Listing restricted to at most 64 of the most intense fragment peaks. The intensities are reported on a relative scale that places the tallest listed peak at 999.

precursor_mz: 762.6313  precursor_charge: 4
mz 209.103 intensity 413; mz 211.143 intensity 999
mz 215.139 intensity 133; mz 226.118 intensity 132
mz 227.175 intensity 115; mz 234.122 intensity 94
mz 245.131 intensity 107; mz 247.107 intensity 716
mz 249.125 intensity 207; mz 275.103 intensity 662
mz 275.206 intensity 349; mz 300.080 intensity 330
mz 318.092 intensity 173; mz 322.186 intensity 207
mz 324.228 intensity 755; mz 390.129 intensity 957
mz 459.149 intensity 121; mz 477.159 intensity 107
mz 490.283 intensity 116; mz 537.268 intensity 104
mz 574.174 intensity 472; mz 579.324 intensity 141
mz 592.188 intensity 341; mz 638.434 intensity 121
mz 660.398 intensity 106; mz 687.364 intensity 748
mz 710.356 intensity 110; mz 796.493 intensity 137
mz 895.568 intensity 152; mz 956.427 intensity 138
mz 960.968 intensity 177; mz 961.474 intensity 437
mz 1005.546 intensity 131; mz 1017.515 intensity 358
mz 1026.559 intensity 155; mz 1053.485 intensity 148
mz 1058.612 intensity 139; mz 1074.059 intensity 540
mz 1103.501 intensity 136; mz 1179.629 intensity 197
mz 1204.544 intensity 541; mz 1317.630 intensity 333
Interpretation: [-17.0265]-QYDSDVPLLLMNSFNTDKDTEHLIKK
Assignment confidence: highly likely
Runners-up: nothing close
Theoretical neutral mass: 3046.4958 Da
Bond coverage: 9 of 25
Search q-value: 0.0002
Precursor neutral mass: 3046.496 Da
Explained peaks: 247.107: a2 | 275.103: b2 | 275.206: y2 | 300.080: DSD-H2O internal | 318.092: DSD internal | 324.228: PLL internal | 390.129: b3 | 459.149: b4-H2O | 477.159: b4 | 574.174: b5-H2O | 592.188: b5 | 638.434: y5 | 960.968: y16²⁺ | 1017.515: y17²⁺ | 1074.059: y18²⁺

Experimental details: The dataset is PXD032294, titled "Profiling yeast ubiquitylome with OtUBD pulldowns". organism=Saccharomyces cerevisiae. Enzyme: trypsin. Instrument | Q Exactive.